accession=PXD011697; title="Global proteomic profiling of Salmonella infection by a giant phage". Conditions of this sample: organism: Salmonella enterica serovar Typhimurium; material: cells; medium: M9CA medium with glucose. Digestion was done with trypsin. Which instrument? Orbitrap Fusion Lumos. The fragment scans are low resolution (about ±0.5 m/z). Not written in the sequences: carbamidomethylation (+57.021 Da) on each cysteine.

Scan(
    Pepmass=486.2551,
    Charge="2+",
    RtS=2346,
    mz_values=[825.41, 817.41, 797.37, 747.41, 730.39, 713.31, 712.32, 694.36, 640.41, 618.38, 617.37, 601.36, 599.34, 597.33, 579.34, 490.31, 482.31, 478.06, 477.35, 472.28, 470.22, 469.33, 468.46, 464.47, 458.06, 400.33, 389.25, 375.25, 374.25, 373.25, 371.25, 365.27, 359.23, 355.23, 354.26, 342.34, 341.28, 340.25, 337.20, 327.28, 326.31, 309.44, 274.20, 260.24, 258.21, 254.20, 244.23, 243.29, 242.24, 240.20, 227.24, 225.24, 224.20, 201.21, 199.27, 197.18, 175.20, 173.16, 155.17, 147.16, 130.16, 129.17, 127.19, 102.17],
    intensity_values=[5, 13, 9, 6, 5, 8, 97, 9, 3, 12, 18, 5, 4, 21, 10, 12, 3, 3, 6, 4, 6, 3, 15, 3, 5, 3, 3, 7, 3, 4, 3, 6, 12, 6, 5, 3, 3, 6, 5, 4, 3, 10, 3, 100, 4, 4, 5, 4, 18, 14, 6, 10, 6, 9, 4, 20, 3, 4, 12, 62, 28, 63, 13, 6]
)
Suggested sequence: [-17.0265]-QLEKDDIK
Assignment confidence: 99%
Could also be: none
Modifications: cyclisation to pyroglutamate on the N-terminus | Intensity explained: 64% | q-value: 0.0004 | Precursor neutral mass: 970.496 Da
Fragment ions:
| m/z | ion |
|---|---|
| 129.17 | y1-H2O |
| 147.16 | y1 |
| 197.18 | a2 |
| 225.24 | b2 |
| 242.24 | y2-H2O |
| 260.24 | y2 |
| 326.31 | a3 |
| 337.20 | b3-NH3 |
| 354.26 | b3 |
| 375.25 | y3 |
| 472.28 | y4-H2O |
| 482.31 | b4 |
| 490.31 | y4 |
| 579.34 | b5-H2O |
| 597.33 | b5 |
| 601.36 | y5-NH3 |
| 618.38 | y5 |
| 694.36 | b6-H2O |
| 712.32 | b6 |
| 713.31 | b6 13C |
| 730.39 | y6-NH3 |
| 747.41 | y6 |
| 825.41 | b7 |